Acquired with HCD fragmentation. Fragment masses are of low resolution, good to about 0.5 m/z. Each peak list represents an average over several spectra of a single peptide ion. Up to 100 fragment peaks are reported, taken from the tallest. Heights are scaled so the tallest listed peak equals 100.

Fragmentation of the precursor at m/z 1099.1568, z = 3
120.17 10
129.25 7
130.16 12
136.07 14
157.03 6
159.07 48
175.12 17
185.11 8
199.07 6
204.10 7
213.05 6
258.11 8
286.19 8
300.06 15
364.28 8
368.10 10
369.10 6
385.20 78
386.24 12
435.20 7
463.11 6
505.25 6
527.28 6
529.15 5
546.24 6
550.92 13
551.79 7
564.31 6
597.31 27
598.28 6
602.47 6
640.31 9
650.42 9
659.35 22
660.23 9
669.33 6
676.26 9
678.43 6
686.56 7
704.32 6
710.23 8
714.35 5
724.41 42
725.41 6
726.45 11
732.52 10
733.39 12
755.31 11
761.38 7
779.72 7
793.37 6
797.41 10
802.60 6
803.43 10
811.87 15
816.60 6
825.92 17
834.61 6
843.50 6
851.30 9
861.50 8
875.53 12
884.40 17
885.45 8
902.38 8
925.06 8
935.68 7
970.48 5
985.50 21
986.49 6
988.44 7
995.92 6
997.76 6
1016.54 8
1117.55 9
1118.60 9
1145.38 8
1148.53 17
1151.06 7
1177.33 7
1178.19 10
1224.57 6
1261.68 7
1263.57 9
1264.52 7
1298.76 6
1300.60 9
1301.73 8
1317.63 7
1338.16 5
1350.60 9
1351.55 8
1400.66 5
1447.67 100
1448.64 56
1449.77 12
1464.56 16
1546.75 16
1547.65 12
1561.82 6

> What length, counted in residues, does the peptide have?
The peptide has 28 residues.

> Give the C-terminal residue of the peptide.
Arginine, written R.

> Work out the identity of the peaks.
y1 +R at 175.12 | y3 +PL at 385.20 | y5 +PD at 597.31 | y6 +E at 726.45 | y7 +A at 797.41 | y8 +S at 884.40 | y9 +T at 985.50 | y10 +Y at 1148.53 | y11 +D at 1263.57 | y12 +S at 1350.60 | y12++ at 676.26 | y13 +P at 1447.67 | y13++ at 724.41 | y14 +V at 1546.75 | b3 +ILH at 364.28 | b5 +M[Oxidation]E at 640.31 | b6 +D at 755.31 | b7 +F at 902.38 | b8 +N at 1016.54 | b9 +E at 1145.38 | b11 +DG at 1317.63 | b11++ at 659.35 | b12 +M[Oxidation] at 1464.56 | b13++ +W at 825.92 | b14++ +V at 875.53 | b15++ +V at 925.06 | a2 at 199.07 | a8 at 988.44 | imm. F at 120.17 | imm. Y at 136.07 | imm. W at 159.07 | y3 isotope at 386.24 | y5 isotope at 598.28 | y8 isotope at 885.45 | y9 isotope at 986.49 | y11 isotope at 1264.52 | y12 isotope at 1351.55 | y13 isotope at 1448.64 | y14 isotope at 1547.65

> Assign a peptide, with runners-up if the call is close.
ILHM[Oxidation]EDFNEDGM[Oxidation]WVVPSDYTSAEPDPLR
Posterior probability: 90%
Runners-up: ILHM[Oxidation]EDFNEDGMW[Oxidation]VVPSDYTSAEPDPLR - 10%